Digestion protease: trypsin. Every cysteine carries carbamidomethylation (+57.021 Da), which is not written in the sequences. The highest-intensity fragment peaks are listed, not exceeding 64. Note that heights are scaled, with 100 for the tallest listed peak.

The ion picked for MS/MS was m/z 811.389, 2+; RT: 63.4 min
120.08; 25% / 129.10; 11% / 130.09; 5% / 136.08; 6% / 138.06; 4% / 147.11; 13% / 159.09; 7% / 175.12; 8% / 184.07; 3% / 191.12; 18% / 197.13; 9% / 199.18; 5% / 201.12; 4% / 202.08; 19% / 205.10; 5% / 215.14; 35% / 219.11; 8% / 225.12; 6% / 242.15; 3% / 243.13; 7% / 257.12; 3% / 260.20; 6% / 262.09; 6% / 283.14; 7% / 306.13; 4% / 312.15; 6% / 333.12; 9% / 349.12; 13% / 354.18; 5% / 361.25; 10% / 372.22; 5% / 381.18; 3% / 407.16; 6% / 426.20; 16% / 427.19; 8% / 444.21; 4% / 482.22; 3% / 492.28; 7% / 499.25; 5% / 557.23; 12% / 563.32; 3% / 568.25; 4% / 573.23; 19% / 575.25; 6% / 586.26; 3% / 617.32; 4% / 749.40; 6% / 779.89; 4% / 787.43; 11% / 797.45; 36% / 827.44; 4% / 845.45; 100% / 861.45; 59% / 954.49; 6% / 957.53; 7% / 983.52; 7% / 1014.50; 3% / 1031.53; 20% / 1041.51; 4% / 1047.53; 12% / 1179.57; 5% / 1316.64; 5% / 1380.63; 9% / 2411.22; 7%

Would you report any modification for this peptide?
Yes, the peptide carries oxidation on M5.

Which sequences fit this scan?
EISNM[Oxidation]WPGQAMTLK - 99%

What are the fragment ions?
y_1-18 at 129.10 | y_1-17 at 130.09 | y_1 at 147.11 | Imm-W at 159.09 | internal SN-18 at 184.07 | internal IS at 201.12 | internal SN at 202.08 | a_2 at 215.14 | b_2-18 at 225.12 | b_2 at 243.13 | internal GQA at 257.12 | y_2 at 260.20 | internal NM[Oxidation] at 262.09 | internal PGQ at 283.14 | b_3-18 at 312.15 | internal SNM[Oxidation] at 349.12 | internal PGQA at 354.18 | y_3 at 361.25 | b_4-18 at 426.20 | b_4 at 444.21 | y_4 at 492.28 | y_5 at 563.32 | b_5-18 at 573.23 | internal PGQAMT at 586.26 | y_8-18 at 827.44 | y_8 at 845.45 | y_9-17 at 1014.50 | y_9 at 1031.53